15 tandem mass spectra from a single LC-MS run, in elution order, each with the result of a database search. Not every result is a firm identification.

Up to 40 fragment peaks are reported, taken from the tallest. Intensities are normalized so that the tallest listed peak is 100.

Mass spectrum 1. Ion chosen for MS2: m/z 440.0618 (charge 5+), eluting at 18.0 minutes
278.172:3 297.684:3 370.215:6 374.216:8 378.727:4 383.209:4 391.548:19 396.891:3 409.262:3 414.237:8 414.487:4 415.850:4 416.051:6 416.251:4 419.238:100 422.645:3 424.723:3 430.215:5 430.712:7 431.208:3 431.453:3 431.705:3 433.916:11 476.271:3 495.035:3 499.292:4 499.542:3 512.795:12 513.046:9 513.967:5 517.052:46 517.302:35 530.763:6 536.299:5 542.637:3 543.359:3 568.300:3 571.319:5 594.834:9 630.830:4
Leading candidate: APATKKTKKTQENINARLAL 60%; another sequence or form 40%
Assignments:
476.27,b13(3+)
513.97,b14(3+)
543.36,y5
571.32,y10(2+)

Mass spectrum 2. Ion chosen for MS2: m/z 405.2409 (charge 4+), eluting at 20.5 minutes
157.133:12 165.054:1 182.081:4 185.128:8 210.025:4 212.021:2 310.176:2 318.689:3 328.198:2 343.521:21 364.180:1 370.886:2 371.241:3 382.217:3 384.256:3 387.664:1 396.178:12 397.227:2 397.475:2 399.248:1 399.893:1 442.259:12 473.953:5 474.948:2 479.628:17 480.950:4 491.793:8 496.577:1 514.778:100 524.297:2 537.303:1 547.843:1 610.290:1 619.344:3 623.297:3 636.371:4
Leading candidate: IKQVRNSGVVKVQY 90%
Assignments:
182.08,y1
310.18,y5-17(2+)
318.69,y5(2+)
328.20,b9(3+)
442.26,b8(2+)
479.63,b13(3+)
491.79,b9(2+)
537.30,y4
619.34,y5-17
636.37,y5

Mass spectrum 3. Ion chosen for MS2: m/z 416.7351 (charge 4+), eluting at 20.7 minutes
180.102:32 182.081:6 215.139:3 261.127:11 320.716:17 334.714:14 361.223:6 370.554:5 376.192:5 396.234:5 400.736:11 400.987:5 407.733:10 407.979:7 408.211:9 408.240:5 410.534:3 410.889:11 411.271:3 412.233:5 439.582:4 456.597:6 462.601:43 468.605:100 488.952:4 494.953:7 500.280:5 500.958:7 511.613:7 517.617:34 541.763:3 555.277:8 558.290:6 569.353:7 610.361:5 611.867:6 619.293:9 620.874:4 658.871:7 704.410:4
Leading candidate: LM(ox)PSPKRGIIGTSKY 90%
Assignments:
182.08,y1
261.13,b2
370.55,b10(3+)
400.74,precursor-64(4+)
400.99,precursor-64(4+)+i
412.23,precursor-18(4+)
468.61,y13(3+)
494.95,b14(3+)
517.62,y14(3+)
555.28,y5
610.36,y11(2+)

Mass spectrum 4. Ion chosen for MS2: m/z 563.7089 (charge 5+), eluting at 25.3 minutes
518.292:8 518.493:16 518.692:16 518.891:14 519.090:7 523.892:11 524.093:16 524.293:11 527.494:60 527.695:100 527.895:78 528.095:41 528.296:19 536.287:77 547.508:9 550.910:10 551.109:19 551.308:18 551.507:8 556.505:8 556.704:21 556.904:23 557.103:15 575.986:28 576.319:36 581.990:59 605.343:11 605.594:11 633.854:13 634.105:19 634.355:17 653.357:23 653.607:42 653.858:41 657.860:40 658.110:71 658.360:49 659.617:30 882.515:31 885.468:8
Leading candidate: SVTKKPDLSDPVLKAKLAKGM(ox)GHNTY 60%; another sequence or form 40%
Assignments:
536.29,b10(2+)
550.91,precursor-64(5+)
551.11,precursor-64(5+)+i
551.31,precursor-64(5+)+2i
551.51,precursor-64(5+)+3i
581.99,y16(3+)
634.36,b12(2+)

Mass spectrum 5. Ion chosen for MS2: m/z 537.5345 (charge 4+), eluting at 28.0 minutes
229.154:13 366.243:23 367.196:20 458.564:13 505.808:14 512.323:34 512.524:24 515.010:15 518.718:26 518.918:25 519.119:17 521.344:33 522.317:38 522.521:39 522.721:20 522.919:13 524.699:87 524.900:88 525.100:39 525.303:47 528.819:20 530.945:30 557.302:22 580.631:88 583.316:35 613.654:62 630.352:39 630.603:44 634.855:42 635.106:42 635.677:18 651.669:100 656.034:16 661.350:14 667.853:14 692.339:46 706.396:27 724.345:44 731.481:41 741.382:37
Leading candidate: TRAVEAKQVAEQDAERAKF 60%; another sequence or form 40%
Assignments:
530.95,y14(3+)
557.30,b5
583.32,b11-18(2+)
661.35,b18(3+)

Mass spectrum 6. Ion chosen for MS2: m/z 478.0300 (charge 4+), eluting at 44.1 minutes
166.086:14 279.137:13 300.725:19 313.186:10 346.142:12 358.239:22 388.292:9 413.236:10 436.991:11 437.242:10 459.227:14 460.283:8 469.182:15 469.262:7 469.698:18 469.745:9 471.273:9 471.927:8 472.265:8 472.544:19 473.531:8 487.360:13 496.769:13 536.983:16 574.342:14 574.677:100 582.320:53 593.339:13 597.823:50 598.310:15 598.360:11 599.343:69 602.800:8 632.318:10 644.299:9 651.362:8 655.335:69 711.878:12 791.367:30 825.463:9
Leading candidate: VRVPRPPYNDDLVKKL 90%
Assignments:
300.73,y5(2+)
358.24,y6(2+)
388.29,y3
473.53,precursor-18(4+)
487.36,y4
593.34,b15(3+)
597.82,b10(2+)
651.36,y11(2+)
655.34,b11(2+)
711.88,b12(2+)
825.46,b14(2+)

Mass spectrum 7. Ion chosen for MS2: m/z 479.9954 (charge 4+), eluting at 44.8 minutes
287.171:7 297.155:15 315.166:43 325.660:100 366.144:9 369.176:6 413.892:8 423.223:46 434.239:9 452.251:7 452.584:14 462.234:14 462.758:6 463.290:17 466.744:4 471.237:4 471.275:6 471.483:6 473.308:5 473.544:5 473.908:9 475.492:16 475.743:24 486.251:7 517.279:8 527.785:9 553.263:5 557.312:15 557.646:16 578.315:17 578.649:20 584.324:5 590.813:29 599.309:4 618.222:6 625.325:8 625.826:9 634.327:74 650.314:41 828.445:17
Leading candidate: GHQNVRLIDFSPNEKY 90%
Assignments:
325.66,y5(2+)
369.18,y6(2+)
423.22,b11(3+)
475.49,precursor-18(4+)
475.74,precursor-17(4+)
517.28,b9(2+)
553.26,y4
590.81,b10(2+)
625.33,b11-18(2+)
625.83,b11-18(2+)+i
634.33,b11(2+)
650.31,y5

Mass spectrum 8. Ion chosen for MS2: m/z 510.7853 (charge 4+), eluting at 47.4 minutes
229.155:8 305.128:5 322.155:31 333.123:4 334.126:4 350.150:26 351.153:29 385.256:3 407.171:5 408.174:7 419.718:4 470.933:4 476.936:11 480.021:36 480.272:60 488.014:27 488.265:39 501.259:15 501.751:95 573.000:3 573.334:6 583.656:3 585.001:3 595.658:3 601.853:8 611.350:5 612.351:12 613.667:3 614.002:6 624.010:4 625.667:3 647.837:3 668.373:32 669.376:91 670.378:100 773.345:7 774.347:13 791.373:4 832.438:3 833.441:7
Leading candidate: GLKPTDPEELKTLQTKEL 60%; another sequence or form 40%
Assignments:
419.72,b8(2+)
476.94,y12(3+)
601.85,y10(2+)
624.01,y16(3+)

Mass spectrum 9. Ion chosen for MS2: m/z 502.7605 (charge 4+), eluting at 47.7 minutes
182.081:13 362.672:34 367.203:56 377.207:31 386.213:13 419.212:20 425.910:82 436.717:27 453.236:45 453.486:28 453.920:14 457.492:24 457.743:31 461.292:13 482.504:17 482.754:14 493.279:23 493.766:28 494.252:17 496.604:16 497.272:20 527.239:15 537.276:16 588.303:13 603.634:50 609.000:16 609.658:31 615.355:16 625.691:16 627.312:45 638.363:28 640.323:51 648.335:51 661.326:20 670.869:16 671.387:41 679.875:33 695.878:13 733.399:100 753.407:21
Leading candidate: KAPKFDITKLM(ox)EVHGDY 90%
Assignments:
182.08,y1
603.63,y15(3+)
609.66,b16(3+)
627.31,y16(3+)
661.33,y11(2+)

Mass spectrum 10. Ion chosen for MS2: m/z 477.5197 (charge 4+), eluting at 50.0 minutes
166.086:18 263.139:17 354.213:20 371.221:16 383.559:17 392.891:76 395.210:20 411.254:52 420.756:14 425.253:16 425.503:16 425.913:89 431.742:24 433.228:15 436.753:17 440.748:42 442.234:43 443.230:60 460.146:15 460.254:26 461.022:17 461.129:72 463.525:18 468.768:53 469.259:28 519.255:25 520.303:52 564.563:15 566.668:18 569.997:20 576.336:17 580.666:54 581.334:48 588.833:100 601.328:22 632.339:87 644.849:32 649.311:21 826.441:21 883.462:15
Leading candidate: TRRLVDVAQHVIISHY 90%
Assignments:
371.22,b6(2+)
392.89,b10(3+)
420.76,b7(2+)
425.91,b11(3+)
519.26,y4
520.30,b9(2+)
588.83,b10(2+)
632.34,y5

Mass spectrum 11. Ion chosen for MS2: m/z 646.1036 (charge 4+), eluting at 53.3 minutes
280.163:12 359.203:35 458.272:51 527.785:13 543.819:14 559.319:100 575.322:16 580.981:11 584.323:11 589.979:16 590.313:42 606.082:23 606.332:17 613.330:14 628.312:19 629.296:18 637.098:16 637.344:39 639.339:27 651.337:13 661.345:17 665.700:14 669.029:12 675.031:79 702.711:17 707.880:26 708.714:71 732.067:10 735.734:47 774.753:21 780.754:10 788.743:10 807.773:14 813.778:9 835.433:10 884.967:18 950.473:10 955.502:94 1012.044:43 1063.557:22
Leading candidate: AAVQELQRGTLLEKEENITVSPR 90%
Assignments:
280.16,y5(2+)
359.20,y3
458.27,y4
527.79,b10(2+)
559.32,y5
575.32,b11-18(2+)
584.32,b11(2+)
651.34,y11(2+)
675.03,b18(3+)
707.88,y12(2+)
708.71,b19(3+)
780.75,y20(3+)
813.78,y21(3+)
955.50,b17(2+)
1012.04,b18(2+)

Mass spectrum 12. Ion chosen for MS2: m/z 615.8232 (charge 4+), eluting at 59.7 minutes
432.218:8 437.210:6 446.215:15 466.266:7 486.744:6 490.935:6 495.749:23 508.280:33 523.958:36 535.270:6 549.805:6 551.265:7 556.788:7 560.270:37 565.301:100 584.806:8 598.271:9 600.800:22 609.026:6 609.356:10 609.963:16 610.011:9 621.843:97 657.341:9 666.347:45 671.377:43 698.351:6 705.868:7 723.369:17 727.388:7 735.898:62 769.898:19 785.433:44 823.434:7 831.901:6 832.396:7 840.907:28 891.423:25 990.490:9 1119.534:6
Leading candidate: TKATC(cam)DTIVEVLNGGDATKPRTL 90%
Assignments:
437.21,b8-18(2+)
446.22,b8(2+)
486.74,b9-18(2+)
490.94,y14(3+)
495.75,b9(2+)
508.28,y10(2+)
523.96,y15(3+)
551.27,b10-18(2+)
556.79,y11-17(2+)
560.27,b10(2+)
565.30,y11(2+)
600.80,b11-18(2+)
621.84,y12(2+)
657.34,b12-18(2+)
666.35,b12(2+)
671.38,y13(2+)
723.37,b13(2+)
727.39,y14-17(2+)
735.90,y14(2+)
785.43,y15(2+)
891.42,b8
990.49,b9
1119.53,b10

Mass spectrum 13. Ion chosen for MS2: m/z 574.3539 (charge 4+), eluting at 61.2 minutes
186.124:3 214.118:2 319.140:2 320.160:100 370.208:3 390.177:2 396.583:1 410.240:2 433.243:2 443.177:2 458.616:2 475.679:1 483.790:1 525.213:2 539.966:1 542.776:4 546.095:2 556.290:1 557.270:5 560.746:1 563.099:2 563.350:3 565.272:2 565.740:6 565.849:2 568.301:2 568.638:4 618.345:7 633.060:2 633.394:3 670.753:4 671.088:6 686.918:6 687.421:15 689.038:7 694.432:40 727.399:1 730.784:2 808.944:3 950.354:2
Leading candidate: NVAIAKIIKLNPLSTPQKKAF 60%; another sequence or form 40%
Assignments:
186.12,a2
214.12,b2
410.24,y7(2+)
633.06,y17(3+)
633.39,y17(3+)+i
670.75,y18(3+)
671.09,y18(3+)+i
694.43,y19(3+)

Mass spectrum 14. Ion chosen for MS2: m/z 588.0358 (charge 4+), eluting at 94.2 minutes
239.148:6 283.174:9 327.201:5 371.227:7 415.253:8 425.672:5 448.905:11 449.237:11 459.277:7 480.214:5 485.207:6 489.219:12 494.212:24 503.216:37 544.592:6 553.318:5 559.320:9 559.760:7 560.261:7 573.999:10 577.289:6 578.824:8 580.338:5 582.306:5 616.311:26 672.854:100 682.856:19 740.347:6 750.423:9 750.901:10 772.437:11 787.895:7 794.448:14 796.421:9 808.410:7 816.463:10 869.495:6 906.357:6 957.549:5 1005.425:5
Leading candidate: GFRDEEDGVLERVEEEAEKL 90%
Assignments:
371.23,y3-18
448.91,y11(3+)
449.24,y11(3+)+i
494.21,b9-18(2+)
503.22,b9(2+)
544.59,b14(3+)
559.76,b10(2+)
560.26,b10(2+)+i
616.31,y10(2+)
672.85,y11(2+)
750.90,y13(2+)
808.41,y14(2+)
906.36,b8
1005.43,b9

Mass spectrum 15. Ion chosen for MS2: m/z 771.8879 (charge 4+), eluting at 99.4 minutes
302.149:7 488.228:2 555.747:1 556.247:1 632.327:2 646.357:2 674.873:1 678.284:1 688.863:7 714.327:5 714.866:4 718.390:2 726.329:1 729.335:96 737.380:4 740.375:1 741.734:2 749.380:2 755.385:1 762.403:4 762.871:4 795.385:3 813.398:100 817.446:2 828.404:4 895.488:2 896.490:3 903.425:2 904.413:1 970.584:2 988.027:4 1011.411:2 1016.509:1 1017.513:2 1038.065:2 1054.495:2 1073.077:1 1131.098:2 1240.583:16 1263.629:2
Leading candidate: RYEDNFDAVNNLVVIAQDTDKKAIADF 60%; another sequence or form 40%
Assignments:
555.75,b9(2+)
556.25,b9(2+)+i
646.36,y6-18
678.28,b5
726.33,b12(2+)
817.45,y15(2+)
988.03,y18(2+)
1011.41,b8
1073.08,y20(2+)

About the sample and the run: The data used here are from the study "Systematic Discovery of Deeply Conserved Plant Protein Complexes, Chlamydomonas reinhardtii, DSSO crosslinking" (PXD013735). The sample was prepared from Chlamydomonas reinhardtii. Sample conditions: run type: fraction series; strain: UTEX 90; material: whole-cell native extract; treatment: DSSO crosslinking (0.5 mM, 1 hour); extract: size exclusion chromatography fraction of native extract; fraction: SEC fraction 6. Enzymatic digestion was performed using chymotrypsin. The fragmentation method was CID, and the measurements were made on Orbitrap Fusion Lumos.